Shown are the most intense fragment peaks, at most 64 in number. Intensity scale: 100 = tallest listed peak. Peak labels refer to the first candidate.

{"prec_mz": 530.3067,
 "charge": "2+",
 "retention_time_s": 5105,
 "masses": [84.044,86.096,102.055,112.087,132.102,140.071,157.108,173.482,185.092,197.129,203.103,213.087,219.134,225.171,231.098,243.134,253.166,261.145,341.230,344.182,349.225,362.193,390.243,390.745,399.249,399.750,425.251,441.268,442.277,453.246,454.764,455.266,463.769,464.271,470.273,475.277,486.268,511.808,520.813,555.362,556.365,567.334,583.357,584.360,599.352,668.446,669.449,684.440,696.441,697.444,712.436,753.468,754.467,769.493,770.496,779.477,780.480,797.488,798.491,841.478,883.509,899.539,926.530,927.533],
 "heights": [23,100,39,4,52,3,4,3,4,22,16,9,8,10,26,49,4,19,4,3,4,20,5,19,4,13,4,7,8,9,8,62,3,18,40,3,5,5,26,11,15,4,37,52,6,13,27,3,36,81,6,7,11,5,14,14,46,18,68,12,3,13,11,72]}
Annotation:
132.102 → y1
219.134 → y2
486.268 → b4
599.352 → b5
712.436 → b6
841.478 → b7
253.166 → b2-NH3
684.440 → a6
84.044 → imm E-H2O
86.096 → imm L/I
102.055 → imm E
112.087 → imm R-NH3
Peptide call: RLSEILESL (0.85) or RLETVLESI (0.10)
Another sequence also explains some of the peaks.
Molecular formula: C46H82N12O16
Mass error: +1.6 ppm
Share of listed intensity explained: 21%
Cleavages seen: 5 of 8
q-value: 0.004
Protein: Cilia- and flagella-associated protein 54 (CFAP54, Q96N23)
Location: 673-681
Residues whose order the peaks leave open: R1-E4
Probably co-isolated: RIAELLTEL, charge 2, m/z 529.32; its peaks: y2 261.145, b3 341.230, y3 362.193, b4 470.273, y4 475.277, b5 583.357, b6 696.441, b7 797.488, b8 926.530

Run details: Source organism: Homo sapiens. Recorded for this sample: run type: fraction series; strain: SK-N-MC expressing HLA-A*02:01; material: cells; health: Ewing sarcoma; treatment: interferon gamma; dose: 100 IU/mL; time: 24 h; extract: HLA class I peptides (bb7.2 immunoprecipitation); fraction: 2. Enzyme: none (no digestion step). The peptide ions were fragmented by HCD; the mass spectrometer was Orbitrap Fusion.